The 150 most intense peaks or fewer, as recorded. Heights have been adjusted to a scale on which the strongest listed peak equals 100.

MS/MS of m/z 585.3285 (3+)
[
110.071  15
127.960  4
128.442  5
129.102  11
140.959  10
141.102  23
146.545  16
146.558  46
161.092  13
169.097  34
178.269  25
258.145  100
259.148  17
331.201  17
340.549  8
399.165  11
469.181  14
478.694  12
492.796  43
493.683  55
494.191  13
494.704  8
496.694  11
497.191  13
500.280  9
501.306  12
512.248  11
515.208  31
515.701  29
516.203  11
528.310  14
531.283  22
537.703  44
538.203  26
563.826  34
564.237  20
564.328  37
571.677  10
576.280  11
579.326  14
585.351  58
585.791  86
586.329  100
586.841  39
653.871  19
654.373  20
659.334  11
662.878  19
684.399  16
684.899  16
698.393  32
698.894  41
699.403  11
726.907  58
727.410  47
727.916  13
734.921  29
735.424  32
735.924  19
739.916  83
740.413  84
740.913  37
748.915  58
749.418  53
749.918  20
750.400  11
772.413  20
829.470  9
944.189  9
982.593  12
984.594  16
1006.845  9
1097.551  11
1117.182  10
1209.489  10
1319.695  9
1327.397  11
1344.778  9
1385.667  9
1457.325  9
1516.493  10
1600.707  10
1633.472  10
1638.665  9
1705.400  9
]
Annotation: y2 161.092 | y3 258.145 | y6 531.283 | b10^2 492.796 | b11^2 528.310 | b12^2 563.826 | b14^2 662.878 | b15^2 698.393 | b16^2 748.915 | b14-H2O^2 653.871 | b14-NH3^2 654.373 | b16-H2O^2 739.916 | b16-NH3^2 740.413 | p-H2O^3 579.326 | y3 13C 259.148 | b12^2 13C 564.328 | b15^2 13C 698.894 | b16-NH3^2 13C 740.913 | b16^2 13C 749.418 | b16^2 13C2 749.918
Candidate: KARRAASAATAAPTATPAA
Match probability: 90%
Mods: none; Formula: C73H128N26O24; Cleavages seen: 8 of 18; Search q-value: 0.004; Species: Homo sapiens; Order taken from the database: K1-T10

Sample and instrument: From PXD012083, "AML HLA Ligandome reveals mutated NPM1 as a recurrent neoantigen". Species sampled: Homo sapiens. Recorded for this sample: clinical group: acute myeloid leukemia; extract: HLA-bound peptides (immunoprecipitation). The peptides were analyzed without enzymatic digestion. Fragmentation was carried out by HCD.